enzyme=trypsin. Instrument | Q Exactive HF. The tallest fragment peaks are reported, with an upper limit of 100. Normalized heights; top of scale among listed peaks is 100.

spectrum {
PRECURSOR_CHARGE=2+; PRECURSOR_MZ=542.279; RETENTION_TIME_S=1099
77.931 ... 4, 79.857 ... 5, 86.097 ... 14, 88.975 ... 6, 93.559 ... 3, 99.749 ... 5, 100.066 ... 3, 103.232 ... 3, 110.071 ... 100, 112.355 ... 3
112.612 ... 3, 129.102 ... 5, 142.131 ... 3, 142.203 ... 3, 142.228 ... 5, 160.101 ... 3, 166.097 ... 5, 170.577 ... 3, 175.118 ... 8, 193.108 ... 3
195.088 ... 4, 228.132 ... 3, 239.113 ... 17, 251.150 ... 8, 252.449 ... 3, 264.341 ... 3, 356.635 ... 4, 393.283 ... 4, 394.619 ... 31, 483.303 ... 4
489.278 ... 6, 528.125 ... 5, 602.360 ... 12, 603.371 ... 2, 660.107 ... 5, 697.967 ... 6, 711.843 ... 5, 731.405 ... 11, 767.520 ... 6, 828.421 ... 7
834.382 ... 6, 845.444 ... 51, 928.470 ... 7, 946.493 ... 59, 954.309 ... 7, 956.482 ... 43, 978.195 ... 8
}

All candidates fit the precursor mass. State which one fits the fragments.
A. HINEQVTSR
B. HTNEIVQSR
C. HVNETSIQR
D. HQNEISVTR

Chosen: B (HTNEIVQSR). For the b and y ions, the match counts are 3 for A, 7 for B, 2 for C and 2 for D.

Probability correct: 99%
What each peak is: immonium H at 110.071; y8 at 946.493; y7 at 845.444; b2 at 239.113; immonium L/I at 86.097; y5 at 602.360; y6 at 731.405; y1 at 175.118; y7-NH3 at 828.421; y4 at 489.278; internal VQ at 228.132